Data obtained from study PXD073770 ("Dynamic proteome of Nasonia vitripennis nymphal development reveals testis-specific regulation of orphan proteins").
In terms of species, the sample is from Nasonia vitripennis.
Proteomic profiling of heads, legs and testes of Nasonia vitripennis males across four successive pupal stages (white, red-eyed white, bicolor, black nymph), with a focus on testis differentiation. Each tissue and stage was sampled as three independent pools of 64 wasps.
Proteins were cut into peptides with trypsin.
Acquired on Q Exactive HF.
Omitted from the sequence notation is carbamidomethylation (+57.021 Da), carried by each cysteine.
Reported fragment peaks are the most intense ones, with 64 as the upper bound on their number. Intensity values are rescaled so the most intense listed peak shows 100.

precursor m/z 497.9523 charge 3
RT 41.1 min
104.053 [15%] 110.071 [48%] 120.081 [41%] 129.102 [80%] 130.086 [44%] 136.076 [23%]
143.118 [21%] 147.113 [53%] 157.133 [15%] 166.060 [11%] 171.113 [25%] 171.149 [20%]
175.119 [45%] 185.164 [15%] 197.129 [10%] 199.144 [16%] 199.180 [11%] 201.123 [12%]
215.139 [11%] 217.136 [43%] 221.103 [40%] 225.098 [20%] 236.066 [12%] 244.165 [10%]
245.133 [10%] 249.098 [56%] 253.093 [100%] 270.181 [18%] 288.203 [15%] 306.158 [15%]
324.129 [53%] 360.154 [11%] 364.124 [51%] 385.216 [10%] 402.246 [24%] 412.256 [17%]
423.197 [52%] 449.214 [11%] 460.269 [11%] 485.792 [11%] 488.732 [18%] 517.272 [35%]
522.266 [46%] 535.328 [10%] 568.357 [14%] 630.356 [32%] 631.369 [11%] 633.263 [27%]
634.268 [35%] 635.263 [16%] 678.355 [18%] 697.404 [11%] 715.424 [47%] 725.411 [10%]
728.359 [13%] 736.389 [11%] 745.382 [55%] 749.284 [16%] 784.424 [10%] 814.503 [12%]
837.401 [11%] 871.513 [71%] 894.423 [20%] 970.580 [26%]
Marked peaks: 147.113 = y1; 412.256 = y4; 568.357 = y5; 715.424 = y6; 871.513 = y8; 970.580 = y9; 485.792 = y9²⁺; 535.328 = y10²⁺; 253.093 = b2; 324.129 = b3; 423.197 = b4; 522.266 = b5; 678.355 = b7; 129.102 = y1-H2O; 130.086 = y1-NH3; 201.123 = y2-NH3; 225.098 = a2; 143.118 = int. AV-CO; 171.113 = int. AV; 171.149 = int. VV-CO; 199.144 = int. VV; 270.181 = int. AVV; 460.269 = int. GVFR; 110.071 = H immonium; 120.081 = F immonium
First choice: DHAVVVGVFRPPAK (0.99)
PTMs: none
Molecular formula: C69H110N20O17
Precursor mass error: -0.5 ppm
Share of listed intensity explained: 52%
Protein's organism: Nasonia vitripennis
Neutral mass: 1490.835 Da
Order not shown by the fragments: D1-H2, P11-A13